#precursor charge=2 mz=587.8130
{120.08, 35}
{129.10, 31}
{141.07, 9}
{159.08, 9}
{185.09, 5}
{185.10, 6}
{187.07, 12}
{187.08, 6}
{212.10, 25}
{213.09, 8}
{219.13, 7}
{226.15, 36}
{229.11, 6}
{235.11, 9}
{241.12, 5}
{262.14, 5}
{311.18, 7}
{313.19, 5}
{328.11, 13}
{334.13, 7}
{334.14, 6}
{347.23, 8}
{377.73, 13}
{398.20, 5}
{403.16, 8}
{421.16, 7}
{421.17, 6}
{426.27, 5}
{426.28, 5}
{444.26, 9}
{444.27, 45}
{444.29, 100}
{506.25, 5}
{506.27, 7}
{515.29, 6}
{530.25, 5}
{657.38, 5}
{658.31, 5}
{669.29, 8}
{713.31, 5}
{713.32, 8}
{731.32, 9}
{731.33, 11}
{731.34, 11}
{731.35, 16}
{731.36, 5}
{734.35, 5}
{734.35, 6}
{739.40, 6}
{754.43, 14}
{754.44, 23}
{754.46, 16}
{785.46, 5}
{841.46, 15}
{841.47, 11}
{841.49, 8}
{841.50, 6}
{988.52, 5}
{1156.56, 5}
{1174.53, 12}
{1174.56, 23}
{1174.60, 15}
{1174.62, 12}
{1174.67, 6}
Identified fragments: 120.08 = imm(F), 159.08 = a2, 187.07 = b2, 219.13 = y2, 313.19 = internal-PKS, 334.14 = b3, 347.23 = y3, 377.73 = y7²⁺, 398.20 = internal-SPNV, 403.16 = b4-H2O, 421.17 = b4, 426.27 = y4-H2O, 444.29 = y4, 713.32 = b7-H2O, 731.34 = b7, 754.44 = y7, 841.47 = y8, 1174.62 = p
Call: GEFSPNVPKSL (99%)
Modified residues: none; Formula: C53H83N13O17; Mass error: +7.2 ppm; Explained intensity: 37%; Protein match: Tyrosine-protein phosphatase non-receptor type 22 (PTPN22, Q9Y2R2); Position in protein: 632-642; Order taken from the database: G1-E2, P5-V7, S10-L11

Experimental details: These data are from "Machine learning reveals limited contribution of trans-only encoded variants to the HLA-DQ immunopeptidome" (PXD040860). Sample species: Homo sapiens. Experimental condition: run type: fraction series; strain: IHW09084; material: HLA-homozygous B lymphoblastoid cells; medium: RPMI with 15% fetal bovine serum and sodium pyruvate; extract: HLA-DQ-bound peptides (SPVL3 antibody affinity eluate); fraction: RP-HPLC fraction 20. Peptides analyzed as is, no protease digest. Acquisition was done on TripleTOF 5600.